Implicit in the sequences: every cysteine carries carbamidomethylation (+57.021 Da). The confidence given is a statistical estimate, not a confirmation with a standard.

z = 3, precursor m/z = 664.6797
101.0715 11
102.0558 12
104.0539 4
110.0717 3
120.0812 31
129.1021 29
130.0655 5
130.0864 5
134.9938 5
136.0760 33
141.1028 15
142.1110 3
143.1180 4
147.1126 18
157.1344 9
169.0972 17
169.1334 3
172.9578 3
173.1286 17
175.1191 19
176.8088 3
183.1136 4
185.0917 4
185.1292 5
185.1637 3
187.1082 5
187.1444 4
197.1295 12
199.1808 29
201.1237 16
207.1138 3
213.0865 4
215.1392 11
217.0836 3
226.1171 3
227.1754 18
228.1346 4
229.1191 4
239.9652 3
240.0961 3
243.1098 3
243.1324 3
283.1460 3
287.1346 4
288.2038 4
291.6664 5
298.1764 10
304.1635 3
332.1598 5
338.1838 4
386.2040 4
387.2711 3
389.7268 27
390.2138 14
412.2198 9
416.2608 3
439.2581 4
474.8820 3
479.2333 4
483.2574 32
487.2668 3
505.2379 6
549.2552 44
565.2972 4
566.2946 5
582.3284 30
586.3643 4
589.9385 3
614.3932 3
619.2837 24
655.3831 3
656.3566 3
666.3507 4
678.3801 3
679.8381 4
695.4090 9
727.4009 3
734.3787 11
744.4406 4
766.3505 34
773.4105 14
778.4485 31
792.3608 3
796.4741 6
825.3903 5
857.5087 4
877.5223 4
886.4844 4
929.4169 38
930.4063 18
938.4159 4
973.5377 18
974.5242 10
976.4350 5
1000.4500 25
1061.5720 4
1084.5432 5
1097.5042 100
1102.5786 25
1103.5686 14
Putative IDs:
  PVTNAVITVPAYFNDSQR (99%)
PTMs: none
Monoisotopic mass: 1991.0112 Da
Precursor error: +3.0 ppm
Bond coverage: 14 of 17
Order not shown by the fragments: P1-V2, T8-V9, S16-Q17
Peak annotations: {"101.0715": "Imm-Q", "120.0812": "Imm-F", "136.0760": "Imm-Y", "141.1028": "internal PA-CO", "169.0972": "internal PA", "169.1334": "a2", "173.1286": "internal VT-CO", "175.1191": "y1", "183.1136": "internal VT-H2O", "187.1444": "internal IT-CO", "197.1295": "b2", "201.1237": "internal VT", "215.1392": "internal IT", "287.1346": "internal TNA", "298.1764": "b3", "332.1598": "internal PAY", "386.2040": "internal VTNA", "390.2138": "y3", "412.2198": "b4", "479.2333": "internal PAYF", "483.2574": "b5", "505.2379": "y4", "549.2552": "y9++", "565.2972": "b6-NH3", "582.3284": "b6", "619.2837": "y5", "678.3801": "b7-NH3", "695.4090": "b7", "766.3505": "y6", "778.4485": "b8-H2O", "877.5223": "b9-H2O", "929.4169": "y7", "1000.4500": "y8", "1097.5042": "y9"}

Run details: Material from Homo sapiens was analysed. Sample details: strain: HCC1143; material: cells; extract: HLA class I bound peptides (immunoprecipitation); method: Q Exactive. The experiment used HCD for fragmentation.